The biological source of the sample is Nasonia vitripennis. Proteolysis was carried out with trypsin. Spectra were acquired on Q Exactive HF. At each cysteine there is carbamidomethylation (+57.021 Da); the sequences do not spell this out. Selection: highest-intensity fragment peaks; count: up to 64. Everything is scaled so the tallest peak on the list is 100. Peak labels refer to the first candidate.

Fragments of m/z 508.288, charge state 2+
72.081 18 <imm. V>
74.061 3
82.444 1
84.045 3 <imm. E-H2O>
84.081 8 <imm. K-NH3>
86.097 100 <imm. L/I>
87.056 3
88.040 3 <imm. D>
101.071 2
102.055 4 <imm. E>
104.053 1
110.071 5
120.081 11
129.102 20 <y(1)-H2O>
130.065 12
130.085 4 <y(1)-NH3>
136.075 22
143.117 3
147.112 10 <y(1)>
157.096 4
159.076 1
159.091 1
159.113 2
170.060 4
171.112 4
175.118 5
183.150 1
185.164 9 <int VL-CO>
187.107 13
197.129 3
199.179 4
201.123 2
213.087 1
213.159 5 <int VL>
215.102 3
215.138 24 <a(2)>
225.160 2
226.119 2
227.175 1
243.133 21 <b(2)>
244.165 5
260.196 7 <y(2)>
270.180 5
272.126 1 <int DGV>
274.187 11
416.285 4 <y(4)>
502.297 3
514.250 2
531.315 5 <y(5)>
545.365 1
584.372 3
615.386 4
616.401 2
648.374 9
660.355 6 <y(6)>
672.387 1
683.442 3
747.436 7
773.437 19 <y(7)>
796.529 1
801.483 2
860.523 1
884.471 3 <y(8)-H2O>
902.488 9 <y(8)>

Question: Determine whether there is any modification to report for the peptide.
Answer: No modification to report.

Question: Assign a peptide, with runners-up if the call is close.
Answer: IELEDGVLK
ID confidence: 99%
Apparently also in the isolation window: GVIVAM[Oxidation]GILK (2+, m/z 508.81): b(2) (157.096); b(3) (270.180); y(6) (648.374); y(7) (747.436); y(8) (860.523)